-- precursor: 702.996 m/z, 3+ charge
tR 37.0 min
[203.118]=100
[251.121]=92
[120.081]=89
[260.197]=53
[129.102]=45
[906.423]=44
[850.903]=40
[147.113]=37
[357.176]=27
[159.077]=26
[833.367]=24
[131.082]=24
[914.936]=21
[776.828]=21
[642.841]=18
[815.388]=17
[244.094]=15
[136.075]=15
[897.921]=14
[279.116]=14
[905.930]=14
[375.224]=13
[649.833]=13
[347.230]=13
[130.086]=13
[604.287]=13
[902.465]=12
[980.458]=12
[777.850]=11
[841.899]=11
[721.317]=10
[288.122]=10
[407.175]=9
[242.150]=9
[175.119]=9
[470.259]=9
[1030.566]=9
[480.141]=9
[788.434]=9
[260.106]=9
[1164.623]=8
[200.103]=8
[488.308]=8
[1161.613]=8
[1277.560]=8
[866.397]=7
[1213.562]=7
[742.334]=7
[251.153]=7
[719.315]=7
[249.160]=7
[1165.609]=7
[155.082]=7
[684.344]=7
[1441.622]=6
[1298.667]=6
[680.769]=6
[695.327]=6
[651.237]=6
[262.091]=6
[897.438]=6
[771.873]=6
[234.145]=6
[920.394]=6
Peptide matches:
1) FMQASEDHMKNHYLDLK - almost certain, 99%
Elemental formula: C92H139N25O28S2 | Calculated mass: 2105.9663 Da | From protein: Nucleoside diphosphate kinase B (LOC127374644, A0A8C4HBL2) | Residues: 37-53 | Taxon: Dicentrarchus labrax | Neutral mass: 2105.966 Da
Assigned peaks:
* 147.113 = y1
* 260.197 = y2
* 375.224 = y3
* 488.308 = y4
* 788.434 = y6
* 902.465 = y7
* 1030.566 = y8
* 1161.613 = y9
* 1298.667 = y10
* 649.833 = y10++
* 771.873 = y12++
* 815.388 = y13++
* 850.903 = y14++
* 914.936 = y15++
* 980.458 = y16++
* 279.116 = b2
* 407.175 = b3
* 129.102 = y1-H2O
* 130.086 = y1-NH3
* 841.899 = y14-H2O++
* 905.930 = y15-H2O++
* 906.423 = y15-NH3++
* 251.121 = a2
* 131.082 = internal AS-CO
* 159.077 = internal AS
* 200.103 = internal QA
* 260.106 = internal MQ
* 120.081 = F immonium
* 136.075 = Y immonium

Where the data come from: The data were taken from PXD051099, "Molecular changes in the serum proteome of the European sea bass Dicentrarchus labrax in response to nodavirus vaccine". Sample origin: Dicentrarchus labrax. Sample details: material: blood serum. The digest was prepared with trypsin. Instrument used: Orbitrap Exploris 480.